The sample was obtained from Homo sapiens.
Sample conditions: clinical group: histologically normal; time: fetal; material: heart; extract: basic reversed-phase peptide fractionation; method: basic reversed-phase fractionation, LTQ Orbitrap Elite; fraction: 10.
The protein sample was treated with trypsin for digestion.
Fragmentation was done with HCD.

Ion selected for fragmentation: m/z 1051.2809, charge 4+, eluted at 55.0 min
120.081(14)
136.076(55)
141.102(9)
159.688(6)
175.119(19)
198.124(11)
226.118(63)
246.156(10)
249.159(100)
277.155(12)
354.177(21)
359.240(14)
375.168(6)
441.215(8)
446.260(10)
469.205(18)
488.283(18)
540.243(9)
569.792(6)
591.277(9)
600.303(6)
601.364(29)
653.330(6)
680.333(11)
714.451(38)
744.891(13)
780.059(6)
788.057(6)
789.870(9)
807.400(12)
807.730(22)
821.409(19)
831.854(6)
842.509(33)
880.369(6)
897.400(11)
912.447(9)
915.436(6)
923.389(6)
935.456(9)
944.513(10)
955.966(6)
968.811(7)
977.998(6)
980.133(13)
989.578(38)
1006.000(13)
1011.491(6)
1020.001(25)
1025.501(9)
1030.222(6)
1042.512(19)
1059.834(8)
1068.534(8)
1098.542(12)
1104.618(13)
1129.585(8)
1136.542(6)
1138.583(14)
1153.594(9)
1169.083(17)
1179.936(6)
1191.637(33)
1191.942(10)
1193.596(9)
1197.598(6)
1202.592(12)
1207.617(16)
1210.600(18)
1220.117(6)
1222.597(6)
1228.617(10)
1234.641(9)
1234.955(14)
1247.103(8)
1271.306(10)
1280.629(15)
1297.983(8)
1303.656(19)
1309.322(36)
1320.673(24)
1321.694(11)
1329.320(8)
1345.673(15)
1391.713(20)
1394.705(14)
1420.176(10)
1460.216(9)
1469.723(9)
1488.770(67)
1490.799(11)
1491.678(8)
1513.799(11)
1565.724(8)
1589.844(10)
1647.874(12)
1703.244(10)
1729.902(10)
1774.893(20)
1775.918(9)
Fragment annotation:
175.119,y1 +R
246.156,y2 +A
359.240,y3 +I
488.283,y4 +E
601.364,y5 +L
714.451,y6 +L
842.509,y7 +Q
989.578,y8 +F
1104.618,y9 +D
1191.637,y10 +S
1320.673,y11 +E
1391.713,y12 +A
1488.770,y13 +P
744.891,y13++
1589.844,y14 +T
1774.893,y16 +GQ
1138.583,y20++
1280.629,y22++ +FH
1394.705,y24++ +VE
1129.585,y29+++
1309.322,y34+++
277.155,b2 +YI
1513.799,b13
1303.656,y11-NH3
912.447,b8-NH3
249.159,a2
198.124,internal-PQ-CO
226.118,internal-PQ
354.177,internal-PQQ
469.205,internal-PQQD
540.243,internal-PQQDA
653.330,internal-PQQDAL
120.081,imm(F)
136.076,imm(Y)
Shortlist:
#1 YIPQQDALEDKIVEFHHNHIGQTPAESDFQLLEIAR: 99%
Chemical formula: C188H285N51O59 | Backbone bonds with an ion: 21 of 35 | Source protein: FERM, ARHGEF and pleckstrin domain-containing protein 1 (FARP1, Q9Y4F1) | Residues: 185-220 | Taxon: Homo sapiens | Residues whose order the peaks leave open: Y1-I2, P3-A7, L8-I12, F15-H16, H17-I20, G21-Q22